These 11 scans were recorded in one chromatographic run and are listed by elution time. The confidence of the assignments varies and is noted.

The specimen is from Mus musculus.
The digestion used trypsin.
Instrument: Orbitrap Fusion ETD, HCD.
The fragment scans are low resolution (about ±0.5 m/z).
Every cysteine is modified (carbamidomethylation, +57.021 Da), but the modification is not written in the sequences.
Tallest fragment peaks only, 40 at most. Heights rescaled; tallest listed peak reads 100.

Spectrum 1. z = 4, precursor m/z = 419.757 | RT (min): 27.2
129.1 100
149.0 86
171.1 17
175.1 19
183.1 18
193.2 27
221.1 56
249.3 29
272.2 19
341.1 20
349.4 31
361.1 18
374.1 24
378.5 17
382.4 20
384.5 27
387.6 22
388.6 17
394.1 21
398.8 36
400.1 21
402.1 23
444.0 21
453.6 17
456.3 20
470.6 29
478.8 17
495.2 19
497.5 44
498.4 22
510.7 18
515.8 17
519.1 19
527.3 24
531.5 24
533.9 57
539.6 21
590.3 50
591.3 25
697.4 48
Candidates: unidentified

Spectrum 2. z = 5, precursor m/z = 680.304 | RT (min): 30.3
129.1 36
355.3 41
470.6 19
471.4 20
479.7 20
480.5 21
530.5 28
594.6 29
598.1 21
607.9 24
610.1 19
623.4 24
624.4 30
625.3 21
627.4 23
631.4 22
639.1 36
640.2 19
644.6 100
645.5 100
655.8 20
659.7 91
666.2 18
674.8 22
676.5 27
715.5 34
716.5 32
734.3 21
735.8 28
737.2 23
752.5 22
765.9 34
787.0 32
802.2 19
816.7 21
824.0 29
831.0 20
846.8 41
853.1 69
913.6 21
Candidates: no reliable match

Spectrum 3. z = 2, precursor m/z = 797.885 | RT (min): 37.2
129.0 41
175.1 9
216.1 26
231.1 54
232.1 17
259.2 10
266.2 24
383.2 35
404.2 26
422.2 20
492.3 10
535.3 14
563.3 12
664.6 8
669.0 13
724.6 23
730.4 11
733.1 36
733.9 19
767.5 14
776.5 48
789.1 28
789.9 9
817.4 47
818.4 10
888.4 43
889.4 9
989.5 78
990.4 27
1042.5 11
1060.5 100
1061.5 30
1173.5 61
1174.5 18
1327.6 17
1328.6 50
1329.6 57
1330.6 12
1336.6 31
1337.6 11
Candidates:
  (carb)-SKYLATASTMDHAR | moderate
  SK(carb)YLATASTMDHAR | very weak
Too few site-determining ions to place the modification firmly.
Peak identities, assuming the first:
ion	m/z
y10	1060.5
y9	989.5
y11	1173.5
a2	231.1
y7	817.4
y8	888.4
y13 2+	733.1
y3	383.2
y12	1336.6
y10 iso1	1061.5
precursor-H2O 2+	789.1
y9 iso1	990.4
b3-H2O	404.2
b3	422.2
y11 iso1	1174.5
b4	535.3
y12 2+	669.0
y6	730.4
y10-H2O	1042.5
y12 iso1	1337.6
b2	259.2
y7 iso1	818.4
y8 iso1	889.4
y1	175.1

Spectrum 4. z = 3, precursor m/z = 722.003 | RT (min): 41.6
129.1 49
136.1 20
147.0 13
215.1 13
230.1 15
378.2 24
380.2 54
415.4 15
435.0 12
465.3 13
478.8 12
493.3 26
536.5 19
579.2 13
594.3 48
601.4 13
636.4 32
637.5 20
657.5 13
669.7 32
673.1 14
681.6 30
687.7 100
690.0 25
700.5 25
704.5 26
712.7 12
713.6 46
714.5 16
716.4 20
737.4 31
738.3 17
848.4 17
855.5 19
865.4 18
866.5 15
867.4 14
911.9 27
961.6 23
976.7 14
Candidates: no confident match

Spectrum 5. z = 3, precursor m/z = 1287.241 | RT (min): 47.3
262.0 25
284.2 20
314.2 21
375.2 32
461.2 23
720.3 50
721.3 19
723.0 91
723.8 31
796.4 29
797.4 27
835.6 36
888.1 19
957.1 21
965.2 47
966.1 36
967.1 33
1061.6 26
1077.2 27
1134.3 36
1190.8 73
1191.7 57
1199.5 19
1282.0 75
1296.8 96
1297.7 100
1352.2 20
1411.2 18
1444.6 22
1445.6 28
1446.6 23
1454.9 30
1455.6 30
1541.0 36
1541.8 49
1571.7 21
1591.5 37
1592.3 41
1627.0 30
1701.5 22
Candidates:
  MSLEFATGDSTQPN(deam)GGLSHTGTPKPPGVQMDQPCCR | moderate
  MSLEFATGDSTQPNGGLSHTGTPKPPGVQ(deam)MDQPCCR | very weak
Too few site-determining ions to place the modification firmly.
Peak identities, assuming the first:
ion	m/z
y24 2+	1296.8
y12 2+	723.0
y22 2+	1190.8
y5	720.3
y17 2+	965.2
y30 2+	1591.5
y6 or y14 2+	835.6
y29 2+	1541.0
y27 2+	1454.9
y31 2+	1627.0
y27-H2O 2+	1445.6
y19 2+	1077.2
y30 3+	1061.6
b4	461.2
y12	1444.6
b3-H2O	314.2
b24-H2O 2+	1199.5
y5 iso1	721.3
y26 2+	1411.2

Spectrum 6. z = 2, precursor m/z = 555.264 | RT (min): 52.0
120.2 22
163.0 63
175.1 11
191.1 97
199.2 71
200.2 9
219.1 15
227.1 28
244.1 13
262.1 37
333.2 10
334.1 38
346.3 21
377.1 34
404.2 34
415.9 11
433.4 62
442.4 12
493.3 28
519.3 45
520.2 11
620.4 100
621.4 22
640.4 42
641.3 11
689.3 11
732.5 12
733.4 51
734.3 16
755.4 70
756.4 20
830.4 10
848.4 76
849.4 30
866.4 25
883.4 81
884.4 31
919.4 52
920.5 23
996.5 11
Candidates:
  (carb)-FADLTDAASR | strong
Bonds covered: 8 of 9
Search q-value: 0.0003
Order not shown by the fragments: A8-S9
Peak identities:
ion	m/z
y6	620.4
b1	191.1
y8	848.4
a1	163.0
y9	919.4
y7	733.4
y5	519.3
y2 or b2	262.1
b3	377.1
y4	404.2
y8 iso1	849.4
y9 iso1	920.5
F immonium	120.2
y6 iso1	621.4
y7 iso1	734.3
b2-H2O or y2-H2O	244.1
y1	175.1
y8-H2O 2+	415.9
y5 iso1	520.2
y3	333.2
b8-H2O or y8-H2O	830.4

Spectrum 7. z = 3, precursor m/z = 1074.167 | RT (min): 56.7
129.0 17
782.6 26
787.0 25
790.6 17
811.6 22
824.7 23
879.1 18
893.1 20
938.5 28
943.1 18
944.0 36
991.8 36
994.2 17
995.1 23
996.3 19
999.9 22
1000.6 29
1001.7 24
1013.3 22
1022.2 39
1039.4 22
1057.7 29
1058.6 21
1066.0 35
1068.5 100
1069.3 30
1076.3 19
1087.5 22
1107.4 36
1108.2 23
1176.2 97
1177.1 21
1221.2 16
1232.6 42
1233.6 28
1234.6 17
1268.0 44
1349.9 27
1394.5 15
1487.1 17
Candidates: unidentified

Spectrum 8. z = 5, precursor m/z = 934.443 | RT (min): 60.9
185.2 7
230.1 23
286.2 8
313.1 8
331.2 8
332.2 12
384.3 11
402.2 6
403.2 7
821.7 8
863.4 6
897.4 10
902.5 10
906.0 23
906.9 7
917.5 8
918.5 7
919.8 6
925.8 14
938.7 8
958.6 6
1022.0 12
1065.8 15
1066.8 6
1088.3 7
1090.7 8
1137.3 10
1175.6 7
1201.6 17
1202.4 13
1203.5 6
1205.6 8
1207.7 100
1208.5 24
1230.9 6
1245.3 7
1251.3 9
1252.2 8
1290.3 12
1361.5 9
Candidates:
  TQTAIASEDMPN(deam)TLTEAEKLLTQHENIKNEIDNYEEDYQK | very weak
  TQTAIASEDMPNTLTEAEKLLTQHEN(deam)IKNEIDNYEEDYQK | very weak
  TQTAIASEDMPNTLTEAEKLLTQHENIKN(deam)EIDNYEEDYQK | very weak
  TQTAIASEDMPNTLTEAEKLLTQHENIKNEIDNYEEDYQK isolated at M+1 | very weak
Peak identities, assuming the first:
ion	m/z
y30 3+	1207.7
b2	230.1
y26 3+	1065.8
b4-H2O	384.3
y28 3+	1137.3
y31 3+	1251.3
b13	1361.5
b3	331.2
y19 2+	1205.6
b3-H2O	313.1
b9	917.5
y8	1088.3
b4	402.2

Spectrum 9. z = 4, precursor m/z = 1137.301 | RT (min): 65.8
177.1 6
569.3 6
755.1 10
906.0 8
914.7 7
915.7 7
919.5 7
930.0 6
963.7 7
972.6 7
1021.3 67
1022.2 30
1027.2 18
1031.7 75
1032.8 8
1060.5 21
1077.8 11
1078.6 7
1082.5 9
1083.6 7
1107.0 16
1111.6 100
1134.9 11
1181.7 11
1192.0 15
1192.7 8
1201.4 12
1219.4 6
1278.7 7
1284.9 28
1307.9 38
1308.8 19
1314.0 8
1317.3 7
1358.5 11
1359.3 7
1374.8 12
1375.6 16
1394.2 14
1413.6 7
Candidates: not identified

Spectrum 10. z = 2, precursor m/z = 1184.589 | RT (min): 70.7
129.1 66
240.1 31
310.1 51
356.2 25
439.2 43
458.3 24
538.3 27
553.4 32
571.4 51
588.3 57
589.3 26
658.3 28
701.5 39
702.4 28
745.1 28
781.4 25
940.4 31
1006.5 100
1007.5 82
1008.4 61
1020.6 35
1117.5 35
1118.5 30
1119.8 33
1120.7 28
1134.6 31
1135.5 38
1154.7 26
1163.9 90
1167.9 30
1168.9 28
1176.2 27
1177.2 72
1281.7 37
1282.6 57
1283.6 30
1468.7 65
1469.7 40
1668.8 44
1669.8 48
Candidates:
  SAEK(carb)EISLWFQPEELVEYK | moderate
Peak identities:
ion	m/z
y8	1006.5
y8 iso1	1007.5
y1-H2O	129.1
b5	588.3
y2	310.1
b5-NH3	571.4
y3	439.2
b6	701.5
y10	1281.7
y9	1134.6
y4	538.3
b5 iso1	589.3

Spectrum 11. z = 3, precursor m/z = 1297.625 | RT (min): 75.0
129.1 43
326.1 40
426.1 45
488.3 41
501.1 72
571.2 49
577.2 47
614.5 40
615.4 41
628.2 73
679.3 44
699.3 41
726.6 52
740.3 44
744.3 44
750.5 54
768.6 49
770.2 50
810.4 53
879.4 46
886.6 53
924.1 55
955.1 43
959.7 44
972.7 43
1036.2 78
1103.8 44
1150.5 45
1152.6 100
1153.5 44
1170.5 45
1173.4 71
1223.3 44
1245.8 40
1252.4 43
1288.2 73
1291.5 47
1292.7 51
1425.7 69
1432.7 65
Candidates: none found